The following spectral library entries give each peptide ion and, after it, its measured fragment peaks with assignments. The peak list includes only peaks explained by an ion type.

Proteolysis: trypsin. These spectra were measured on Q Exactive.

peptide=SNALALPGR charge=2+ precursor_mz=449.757
peak_mz 157.109 | height 6 | label y1-H2O
peak_mz 158.092 | height 15 | label y1-NH3
peak_mz 175.120 | height 84 | label y1
peak_mz 185.056 | height 8 | label b2-NH3
peak_mz 202.082 | height 81 | label b2
peak_mz 215.114 | height 8 | label y2-NH3
peak_mz 245.127 | height 9 | label a3
peak_mz 256.093 | height 8 | label b3-NH3
peak_mz 273.120 | height 42 | label b3
peak_mz 312.167 | height 29 | label y3-NH3
peak_mz 329.194 | height 33 | label y3
peak_mz 442.280 | height 26 | label y4
peak_mz 513.316 | height 100 | label y5
peak_mz 626.402 | height 34 | label y6
peak_mz 697.436 | height 40 | label y7
ID confidence: very high

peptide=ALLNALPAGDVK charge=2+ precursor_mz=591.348
peak_mz 84.081 | height 7 | label imm. K-NH3
peak_mz 86.097 | height 100 | label imm. L/I
peak_mz 129.102 | height 12 | label y1-H2O
peak_mz 147.113 | height 8 | label y1
peak_mz 157.134 | height 26 | label a2
peak_mz 185.128 | height 25 | label b2
peak_mz 228.134 | height 6 | label internal-LN
peak_mz 246.181 | height 5 | label y2
peak_mz 341.146 | height 6 | label internal-PAGD
peak_mz 586.319 | height 29 | label y6
peak_mz 699.407 | height 6 | label y7
peak_mz 770.435 | height 5 | label y8
peak_mz 884.478 | height 4 | label y9
ID confidence: very high